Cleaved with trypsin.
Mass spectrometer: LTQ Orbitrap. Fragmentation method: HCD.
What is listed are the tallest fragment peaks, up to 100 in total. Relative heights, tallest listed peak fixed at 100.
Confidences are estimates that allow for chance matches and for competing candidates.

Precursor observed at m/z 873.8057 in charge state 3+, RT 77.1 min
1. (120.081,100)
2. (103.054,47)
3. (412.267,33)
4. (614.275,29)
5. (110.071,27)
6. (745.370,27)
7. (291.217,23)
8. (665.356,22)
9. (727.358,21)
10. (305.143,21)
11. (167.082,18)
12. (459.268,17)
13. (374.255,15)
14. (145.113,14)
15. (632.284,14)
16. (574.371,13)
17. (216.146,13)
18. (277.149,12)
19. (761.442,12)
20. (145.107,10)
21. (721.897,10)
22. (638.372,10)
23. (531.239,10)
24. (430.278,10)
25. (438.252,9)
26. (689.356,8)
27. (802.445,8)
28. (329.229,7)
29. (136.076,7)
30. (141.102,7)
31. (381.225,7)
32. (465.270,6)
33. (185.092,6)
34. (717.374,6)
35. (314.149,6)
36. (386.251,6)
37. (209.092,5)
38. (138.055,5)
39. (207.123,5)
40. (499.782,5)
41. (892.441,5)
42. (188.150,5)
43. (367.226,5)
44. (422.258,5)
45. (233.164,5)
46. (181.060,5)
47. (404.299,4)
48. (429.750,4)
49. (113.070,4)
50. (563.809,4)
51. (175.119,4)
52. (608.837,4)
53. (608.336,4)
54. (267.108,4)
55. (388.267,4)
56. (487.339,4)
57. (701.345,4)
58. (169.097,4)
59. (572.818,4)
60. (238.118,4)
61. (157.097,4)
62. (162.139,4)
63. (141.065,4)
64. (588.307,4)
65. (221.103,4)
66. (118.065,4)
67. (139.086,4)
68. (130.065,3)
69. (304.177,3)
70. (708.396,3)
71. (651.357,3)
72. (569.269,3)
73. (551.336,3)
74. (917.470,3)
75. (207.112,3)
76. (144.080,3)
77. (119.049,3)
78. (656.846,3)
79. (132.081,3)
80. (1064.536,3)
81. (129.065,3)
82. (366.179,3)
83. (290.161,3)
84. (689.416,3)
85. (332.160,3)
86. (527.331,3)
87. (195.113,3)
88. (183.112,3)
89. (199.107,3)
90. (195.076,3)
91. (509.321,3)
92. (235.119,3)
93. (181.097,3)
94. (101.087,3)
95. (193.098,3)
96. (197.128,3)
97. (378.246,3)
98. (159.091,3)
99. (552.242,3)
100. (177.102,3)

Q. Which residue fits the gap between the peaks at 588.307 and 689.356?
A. Delta = 101.049; match: threonine (T) (residue mass 101.048).

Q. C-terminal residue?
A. R, that is, arginine.

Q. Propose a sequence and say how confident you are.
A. {"[iTRAQ4plex]-AITPPHPASQANIIFDITEGNLR": "confident, 99%"}

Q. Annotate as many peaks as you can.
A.
110.071	H immonium
120.081	F immonium
175.119	y1+
188.150	a1+
216.146	b1+
329.229	b2+
381.225	b6++
412.267	b3-H2O+
429.750	b7++
430.278	b3+
459.268	y4+
465.270	b8++
499.782	b9-H2O++
509.321	b4-H2O+
527.331	b4+
563.809	b10-H2O++
569.269	PASQAN internal
572.818	b10++
588.307	y5+
608.336	b11++
608.837	b11++ 13C
656.846	b12-NH3++
665.356	b12++
689.356	y6+
721.897	b13++
761.442	b6+
802.445	y7+
917.470	y8+
1064.536	y9+

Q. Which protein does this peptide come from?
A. Fibulin-1 (FBLN1, P23142), residues 620 to 642.